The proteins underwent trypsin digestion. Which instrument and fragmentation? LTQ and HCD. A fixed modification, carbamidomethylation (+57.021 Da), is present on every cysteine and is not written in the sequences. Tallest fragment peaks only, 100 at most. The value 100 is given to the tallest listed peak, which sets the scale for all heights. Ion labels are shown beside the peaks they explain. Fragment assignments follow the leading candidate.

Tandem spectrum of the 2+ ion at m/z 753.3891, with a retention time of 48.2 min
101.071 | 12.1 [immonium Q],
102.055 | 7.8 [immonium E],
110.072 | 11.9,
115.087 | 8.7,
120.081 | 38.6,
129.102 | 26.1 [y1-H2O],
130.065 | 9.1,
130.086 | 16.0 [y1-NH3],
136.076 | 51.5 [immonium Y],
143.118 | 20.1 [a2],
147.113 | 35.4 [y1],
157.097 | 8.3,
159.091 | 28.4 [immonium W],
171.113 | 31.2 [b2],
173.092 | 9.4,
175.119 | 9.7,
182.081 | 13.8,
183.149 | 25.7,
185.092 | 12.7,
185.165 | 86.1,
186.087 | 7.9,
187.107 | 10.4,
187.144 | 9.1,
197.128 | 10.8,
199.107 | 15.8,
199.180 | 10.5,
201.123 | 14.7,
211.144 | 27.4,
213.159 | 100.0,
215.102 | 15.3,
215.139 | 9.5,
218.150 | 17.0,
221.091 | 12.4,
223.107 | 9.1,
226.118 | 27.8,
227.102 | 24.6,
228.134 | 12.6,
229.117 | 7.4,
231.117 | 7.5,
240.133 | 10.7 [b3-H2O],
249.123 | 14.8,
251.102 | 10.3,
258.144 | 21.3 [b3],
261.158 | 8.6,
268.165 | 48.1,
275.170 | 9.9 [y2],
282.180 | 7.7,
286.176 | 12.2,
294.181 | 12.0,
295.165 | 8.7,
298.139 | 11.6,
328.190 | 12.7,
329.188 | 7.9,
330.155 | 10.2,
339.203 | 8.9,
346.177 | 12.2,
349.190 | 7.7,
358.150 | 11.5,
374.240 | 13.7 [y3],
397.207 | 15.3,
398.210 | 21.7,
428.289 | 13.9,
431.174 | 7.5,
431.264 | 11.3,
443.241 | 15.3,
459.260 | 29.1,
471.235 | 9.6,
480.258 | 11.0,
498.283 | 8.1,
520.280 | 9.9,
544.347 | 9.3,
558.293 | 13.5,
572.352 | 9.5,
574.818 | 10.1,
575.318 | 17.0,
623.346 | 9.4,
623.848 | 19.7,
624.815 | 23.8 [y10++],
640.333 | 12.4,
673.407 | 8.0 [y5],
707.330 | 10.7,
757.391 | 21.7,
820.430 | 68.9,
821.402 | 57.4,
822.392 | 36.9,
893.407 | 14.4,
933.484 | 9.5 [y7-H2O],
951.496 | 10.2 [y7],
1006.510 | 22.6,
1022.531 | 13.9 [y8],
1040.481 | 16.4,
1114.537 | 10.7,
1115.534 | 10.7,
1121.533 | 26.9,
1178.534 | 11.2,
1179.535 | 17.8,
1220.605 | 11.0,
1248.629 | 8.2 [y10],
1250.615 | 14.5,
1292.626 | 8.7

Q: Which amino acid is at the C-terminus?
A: K = lysine.

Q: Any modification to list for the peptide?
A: Nope.

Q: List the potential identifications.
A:
1. GLSPEAYDWIVQK | very high, 99%